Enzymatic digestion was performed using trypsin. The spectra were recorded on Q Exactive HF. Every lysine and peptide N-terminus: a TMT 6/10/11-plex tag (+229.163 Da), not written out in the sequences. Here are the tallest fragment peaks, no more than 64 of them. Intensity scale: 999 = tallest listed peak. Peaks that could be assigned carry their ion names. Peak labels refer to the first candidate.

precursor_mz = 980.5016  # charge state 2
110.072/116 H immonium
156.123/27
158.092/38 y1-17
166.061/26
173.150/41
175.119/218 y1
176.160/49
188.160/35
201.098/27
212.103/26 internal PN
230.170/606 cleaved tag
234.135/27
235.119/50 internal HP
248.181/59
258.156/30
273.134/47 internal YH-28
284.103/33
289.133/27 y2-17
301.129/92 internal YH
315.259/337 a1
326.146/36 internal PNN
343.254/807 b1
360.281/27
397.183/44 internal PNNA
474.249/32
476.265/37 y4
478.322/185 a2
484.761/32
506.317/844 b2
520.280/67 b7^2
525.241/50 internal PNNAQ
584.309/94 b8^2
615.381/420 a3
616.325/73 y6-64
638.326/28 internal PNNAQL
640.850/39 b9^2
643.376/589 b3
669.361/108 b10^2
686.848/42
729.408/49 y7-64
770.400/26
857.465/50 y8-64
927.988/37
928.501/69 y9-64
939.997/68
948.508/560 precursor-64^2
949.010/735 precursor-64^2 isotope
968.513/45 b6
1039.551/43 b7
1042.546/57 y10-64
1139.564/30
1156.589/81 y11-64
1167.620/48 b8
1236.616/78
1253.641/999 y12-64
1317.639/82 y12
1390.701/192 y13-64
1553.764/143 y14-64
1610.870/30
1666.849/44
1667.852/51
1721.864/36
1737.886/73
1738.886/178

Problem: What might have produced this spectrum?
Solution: LYHPNNAQLGM[Oxidation]AVMR
Confidence: good
Lower-ranked matches: LYHPNNAQLGMAVM[Oxidation]R (speculative)
Too few site-determining ions to place the modification firmly.

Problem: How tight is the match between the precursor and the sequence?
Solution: The error is -6.9 ppm relative to the theoretical m/z of 980.5084.